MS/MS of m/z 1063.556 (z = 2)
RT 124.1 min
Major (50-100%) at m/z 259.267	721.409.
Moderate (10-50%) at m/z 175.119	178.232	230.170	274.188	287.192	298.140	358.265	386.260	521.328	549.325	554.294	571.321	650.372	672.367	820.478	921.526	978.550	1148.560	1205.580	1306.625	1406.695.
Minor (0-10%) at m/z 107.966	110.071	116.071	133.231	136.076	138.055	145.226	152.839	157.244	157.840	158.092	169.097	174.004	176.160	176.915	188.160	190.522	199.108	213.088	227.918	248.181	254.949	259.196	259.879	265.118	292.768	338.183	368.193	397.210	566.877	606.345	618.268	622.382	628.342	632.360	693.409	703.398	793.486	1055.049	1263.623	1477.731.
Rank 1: (tmt)-GVYTAVTGPSYETPAEVR (0.99)
Modifications: a TMT 6/10/11-plex tag on the N-terminus | Calculated mass: 2125.0894 Da | Matched intensity: 70% | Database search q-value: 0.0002 | Protein match: Purine nucleoside phosphorylase 1 (punA, P46354) | Residues: 180-197 | Order taken from the database: P9-E12, P14-E16
Marked peaks:
b5: 721.409
b4: 650.372
b2: 386.260
a2: 358.265
b3: 549.325
b1: 287.192
tag ion: 230.170
b6: 820.478
y12: 1306.625
y2: 274.188
y1: 175.119
b7: 921.526
y5: 571.321
y11: 1205.580
y5-NH3: 554.294
b8: 978.550
a3: 521.328
y6: 672.367
y10: 1148.560
internal PAE: 298.140
b5-H2O: 703.398
b4-H2O: 632.360
parent-NH3++: 1055.049
a1: 259.196
internal PAEV: 397.210
internal PA: 169.097
immonium Y: 136.076
a4: 622.382
y1-NH3: 158.092
internal YT: 265.118
internal TP: 199.108

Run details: The sample comes from Bacillus subtilis PY79. Sample conditions: strain: PY79; material: mature spores; extract: high pH reversed-phase peptide fraction; fraction: 2. Peptides were generated by digestion with trypsin. The spectra were recorded on Orbitrap Fusion.